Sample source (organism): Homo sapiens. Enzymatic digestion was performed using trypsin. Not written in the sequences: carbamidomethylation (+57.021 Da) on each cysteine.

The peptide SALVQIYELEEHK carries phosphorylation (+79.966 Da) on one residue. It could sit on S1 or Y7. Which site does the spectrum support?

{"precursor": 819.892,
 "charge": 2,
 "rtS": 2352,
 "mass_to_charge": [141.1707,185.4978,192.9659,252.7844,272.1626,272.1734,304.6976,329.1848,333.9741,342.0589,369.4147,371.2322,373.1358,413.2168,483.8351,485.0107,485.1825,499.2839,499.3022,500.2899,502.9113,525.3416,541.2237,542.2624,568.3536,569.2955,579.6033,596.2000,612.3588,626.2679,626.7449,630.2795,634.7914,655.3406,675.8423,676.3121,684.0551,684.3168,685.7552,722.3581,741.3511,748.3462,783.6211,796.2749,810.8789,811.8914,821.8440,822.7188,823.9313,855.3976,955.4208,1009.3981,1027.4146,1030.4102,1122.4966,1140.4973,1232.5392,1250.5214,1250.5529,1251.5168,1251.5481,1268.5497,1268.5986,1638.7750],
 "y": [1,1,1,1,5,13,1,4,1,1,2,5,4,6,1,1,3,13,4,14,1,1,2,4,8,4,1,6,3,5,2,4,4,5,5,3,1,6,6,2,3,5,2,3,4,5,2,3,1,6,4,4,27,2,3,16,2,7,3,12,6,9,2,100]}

Judged by b5 at 499.2839, y7 at 1027.4146 and y8 at 1140.4973, the fit is to Y7 and not to S1. Localized to Y7: SALVQIY[+79.9663]ELEEHK.

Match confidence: 99%
What each peak is: 1638.7750 precursor; 1027.4146 y7; 1140.4973 y8; 499.2839 b5; 1251.5168 y9-NH3; 1268.5497 y9; 684.3168 y10^2; 413.2168 y3; 855.3976 b7; 272.1626 b3; 371.2322 b4; 626.2679 y9-NH3^2; 655.3406 y5; 634.7914 y9^2; 1009.3981 y7-H2O; 542.2624 y4; 810.8789 precursor-H2O^2; 1122.4966 y8-H2O; 1250.5529 y9-H2O; 485.1825 int QIY[+79.9663]